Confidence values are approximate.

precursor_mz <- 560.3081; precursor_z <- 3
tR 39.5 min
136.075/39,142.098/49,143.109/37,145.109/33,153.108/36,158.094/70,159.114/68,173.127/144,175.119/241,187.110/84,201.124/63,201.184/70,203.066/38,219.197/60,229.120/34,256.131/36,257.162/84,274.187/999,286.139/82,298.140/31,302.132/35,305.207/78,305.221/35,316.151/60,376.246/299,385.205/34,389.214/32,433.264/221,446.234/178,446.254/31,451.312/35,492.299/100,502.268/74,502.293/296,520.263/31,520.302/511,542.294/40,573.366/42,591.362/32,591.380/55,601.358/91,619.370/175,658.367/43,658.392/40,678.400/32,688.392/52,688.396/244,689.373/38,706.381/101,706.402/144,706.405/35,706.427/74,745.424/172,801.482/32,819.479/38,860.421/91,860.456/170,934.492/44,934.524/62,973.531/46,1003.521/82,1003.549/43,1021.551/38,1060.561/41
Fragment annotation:
y1 +R	175.119
y2 +V	274.187
y3 +D	389.214
y4 +G	446.234
y6 +VL	658.392
y7 +S	745.424
y8 +D	860.456
y9 +L	973.531
y10 +S	1060.561
b1 +[iTRAQ8plex]-A	376.246
b2 +G	433.264
b3 +S	520.302
b4 +V	619.370
b5 +S	706.402
b6 +L	819.479
b7 +D	934.524
b8 +S	1021.551
y1-NH3	158.094
y2-NH3	257.162
y5-NH3	542.294
b3-H2O	502.293
b4-H2O	601.358
b5-H2O	688.392
b6-H2O	801.482
b8-H2O	1003.549
a3	492.299
a4	591.380
int. SL-CO	173.127
int. SL	201.124
int. DS	203.066
int. LGD	286.139
int. SLD-H2O	298.140
int. DSV	302.132
int. SLD	316.151
int. VLGD	385.205
Top candidate: [iTRAQ8plex]-AGSVSLDSVLGDVR
Est. probability: 99%
Chemical formula: C64[13C]7H123N20[15N]O25
Monoisotopic mass: 1677.9204 Da
Mass error: -10.7 ppm
Explained intensity: 74%
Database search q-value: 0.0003
Protein: Formin like 1 (FMNL1, A0ABI7WYB4)
Location: 926-939
Organism: Felis catus
Precursor neutral mass: 1677.902 Da
Residues the ladder does not order: V9-L10

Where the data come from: Species sampled: Felis catus. Recorded for this sample: time: 7 days post-infection. The proteins were cleaved with trypsin. MS used: TripleTOF 5600.